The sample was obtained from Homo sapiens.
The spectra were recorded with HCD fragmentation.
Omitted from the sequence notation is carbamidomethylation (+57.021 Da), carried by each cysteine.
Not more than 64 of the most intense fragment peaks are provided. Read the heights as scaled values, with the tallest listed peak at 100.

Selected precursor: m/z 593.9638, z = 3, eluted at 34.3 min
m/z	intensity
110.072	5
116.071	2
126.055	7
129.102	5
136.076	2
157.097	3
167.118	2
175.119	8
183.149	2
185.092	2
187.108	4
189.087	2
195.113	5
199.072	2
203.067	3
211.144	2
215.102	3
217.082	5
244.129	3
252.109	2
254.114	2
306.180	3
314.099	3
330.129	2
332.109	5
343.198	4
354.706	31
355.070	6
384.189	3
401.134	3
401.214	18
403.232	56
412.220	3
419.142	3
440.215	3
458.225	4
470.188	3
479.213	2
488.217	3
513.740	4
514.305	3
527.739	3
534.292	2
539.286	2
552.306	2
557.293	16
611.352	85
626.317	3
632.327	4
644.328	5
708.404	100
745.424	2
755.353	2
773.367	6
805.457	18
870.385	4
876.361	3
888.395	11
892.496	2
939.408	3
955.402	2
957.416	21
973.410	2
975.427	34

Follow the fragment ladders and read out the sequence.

The precursor at m/z 593.9638 with charge 3+ has a neutral mass of 1778.870 Da.

y series, C-terminal end first, starting from the mass of water plus a proton (19.018):
y1 175.119: +156.101 = R
y3 401.214: +226.095 = a gap consistent with E + P
y5 611.352: +210.138 = a gap consistent with L/I + P
y6 708.404: +97.052 = P
y7 805.457: +97.053 = P
y8 892.496: +87.039 = S
From the last y ion up to MH+: 887.38 = an unassigned stretch

Start at 1.007 (a proton) and follow the b series from the N-terminus:
b2 244.129: +243.122 = a gap consistent with D + K, or R + S
b3 343.198: +99.069 = V
b4 458.225: +115.027 = D
b5 557.293: +99.068 = V
b6 644.328: +87.035 = S
b7 773.367: +129.039 = E
b8 888.395: +115.028 = D
b9 975.427: +87.032 = S

What the steps support is [gap 243.122]VDVSEDSPP[gap 210.138][gap 226.095]R; they leave the rest open.

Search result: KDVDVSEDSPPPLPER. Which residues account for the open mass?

243.122 = KD (calculated 243.122)
210.138 = PL (calculated 210.137)
226.095 = PE (calculated 226.095)
The whole peptide comes to 1778.869 Da, against 1778.870 measured.

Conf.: 0.99
Explained peaks: 708.404 [y6], 611.352 [y5], 403.232 [y7(2+)], 975.427 [b9], 354.706 [y6(2+)], 957.416 [b9-H2O], 805.457 [y7], 401.214 [y3], 557.293 [b5], 888.395 [b8], 175.119 [y1], 773.367 [b7], 217.082 [int. SE], 644.328 [b6], 332.109 [int. SED], 195.113 [int. PP], 187.108 [int. VS], 343.198 [b3], 458.225 [b4], 870.385 [b8-H2O], 306.180 [y5(2+)], 419.142 [int. SEDS], 440.215 [b4-H2O], 527.739 [b10-H2O(2+)], 157.097 [int. SP-CO], 203.067 [int. DS], 384.189 [y3-NH3], 215.102 [int. DV], 314.099 [int. SED-H2O], 244.129 [b2], 626.317 [b6-H2O], 488.217 [b9(2+)], 534.292 [int. PPLPE], 183.149 [int. PL-CO], 892.496 [y8], 330.129 [int. DVD], 167.118 [int. PP-CO], 211.144 [int. PL], 185.092 [int. SP], 539.286 [b5-H2O], 199.072 [int. SE-H2O], 755.353 [b7-H2O], 479.213 [b9-H2O(2+)], 189.087 [int. SE-CO]